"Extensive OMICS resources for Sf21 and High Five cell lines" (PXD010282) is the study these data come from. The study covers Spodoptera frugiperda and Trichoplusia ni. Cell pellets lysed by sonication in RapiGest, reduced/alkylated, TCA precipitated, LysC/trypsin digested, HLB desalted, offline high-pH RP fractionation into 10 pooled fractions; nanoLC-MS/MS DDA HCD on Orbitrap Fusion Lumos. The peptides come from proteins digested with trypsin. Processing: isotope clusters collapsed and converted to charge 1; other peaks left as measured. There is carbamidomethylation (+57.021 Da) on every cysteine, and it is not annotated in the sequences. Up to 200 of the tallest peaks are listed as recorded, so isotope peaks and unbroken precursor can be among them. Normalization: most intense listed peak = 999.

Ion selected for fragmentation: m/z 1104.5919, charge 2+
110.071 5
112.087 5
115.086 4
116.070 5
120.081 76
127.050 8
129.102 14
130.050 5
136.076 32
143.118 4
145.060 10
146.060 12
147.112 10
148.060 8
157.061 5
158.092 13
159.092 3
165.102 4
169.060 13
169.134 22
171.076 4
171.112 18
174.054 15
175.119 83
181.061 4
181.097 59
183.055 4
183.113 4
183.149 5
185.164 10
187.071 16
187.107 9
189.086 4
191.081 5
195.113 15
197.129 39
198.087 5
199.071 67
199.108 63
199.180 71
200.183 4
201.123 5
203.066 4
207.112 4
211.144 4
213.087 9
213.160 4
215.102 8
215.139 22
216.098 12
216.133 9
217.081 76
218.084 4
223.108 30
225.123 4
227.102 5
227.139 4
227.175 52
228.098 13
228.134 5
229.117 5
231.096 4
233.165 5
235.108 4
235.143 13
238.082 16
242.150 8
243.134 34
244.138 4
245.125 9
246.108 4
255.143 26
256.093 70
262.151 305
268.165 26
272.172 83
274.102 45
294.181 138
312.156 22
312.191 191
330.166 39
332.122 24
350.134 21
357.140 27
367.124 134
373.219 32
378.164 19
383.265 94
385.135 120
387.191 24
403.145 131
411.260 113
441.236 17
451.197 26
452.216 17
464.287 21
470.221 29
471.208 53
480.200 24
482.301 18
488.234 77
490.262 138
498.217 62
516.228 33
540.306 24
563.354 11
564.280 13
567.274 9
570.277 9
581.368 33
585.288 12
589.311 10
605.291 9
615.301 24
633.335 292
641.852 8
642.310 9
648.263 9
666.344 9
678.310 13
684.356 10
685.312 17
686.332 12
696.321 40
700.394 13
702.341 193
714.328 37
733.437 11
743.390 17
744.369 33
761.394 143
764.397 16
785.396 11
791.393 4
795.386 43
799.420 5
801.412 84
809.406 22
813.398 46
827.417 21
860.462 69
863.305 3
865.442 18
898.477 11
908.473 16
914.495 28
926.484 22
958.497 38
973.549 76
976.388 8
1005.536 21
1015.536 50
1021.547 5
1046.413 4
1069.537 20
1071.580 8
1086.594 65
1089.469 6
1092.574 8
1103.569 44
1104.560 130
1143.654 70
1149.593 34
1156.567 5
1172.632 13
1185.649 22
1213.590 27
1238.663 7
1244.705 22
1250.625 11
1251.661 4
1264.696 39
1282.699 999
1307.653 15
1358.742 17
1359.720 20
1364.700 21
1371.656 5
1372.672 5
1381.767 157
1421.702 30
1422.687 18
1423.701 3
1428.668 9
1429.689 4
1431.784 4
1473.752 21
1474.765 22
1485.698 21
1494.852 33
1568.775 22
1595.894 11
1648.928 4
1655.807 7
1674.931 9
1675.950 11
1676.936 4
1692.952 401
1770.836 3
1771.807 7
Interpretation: EGSEIPTLVPVATIVPDLDSR
Conf.: 99%
Chemical formula: C97H162N24O34 | Precursor mass error: +0.3 ppm | Backbone bonds with an ion: 17 of 20 | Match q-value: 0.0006 | Order not fixed by the main ion series: E1-G2, V11-A12, L18-D19
Identified fragments:
175.119	y1
262.151	y2
490.262	y4
605.291	y5
702.341	y6
801.412	y7
914.495	y8
1015.536	y9
1185.649	y11
1282.699	y12
641.852	y12^2+
1381.767	y13
1494.852	y14
1595.894	y15
1692.952	y16
187.071	b2
274.102	b3
403.145	b4
516.228	b5
714.328	b7
827.417	b8
926.484	b9
158.092	y1-17
244.138	y2-18
245.125	y2-17
685.312	y6-17
1264.696	y12-18
633.335	y12-17^2+
1674.931	y16-18
169.060	b2-18
256.093	b3-18
385.135	b4-18
498.217	b5-18
696.321	b7-18
809.406	b8-18
908.473	b9-18
246.108	a3
488.234	a5
686.332	a7
799.420	a8
127.050	int GS-18
143.118	int VA-28
145.060	int GS
169.134	int VP-28
171.112	int VA
181.097	int PT-18
183.149	int IP-28
185.164	int LV-28
189.086	int SE-28
197.129	int VP
199.071	int SE-18
199.108	int PT
201.123	int DL-28
203.066	int DS
211.144	int IP
213.087	int PD
213.160	int LV
215.139	int TL
217.081	int SE
225.123	int EI-18
229.117	int DL
243.134	int EI
268.165	int PVA
294.181	int IPT-18
312.156	int VPD
312.191	int IPT
330.166	int SEI
411.260	int PTLV
441.236	int EIPT
482.301	int PVATI
581.368	int PVATIV
112.087	imm. R-17
218.084	int SE M+1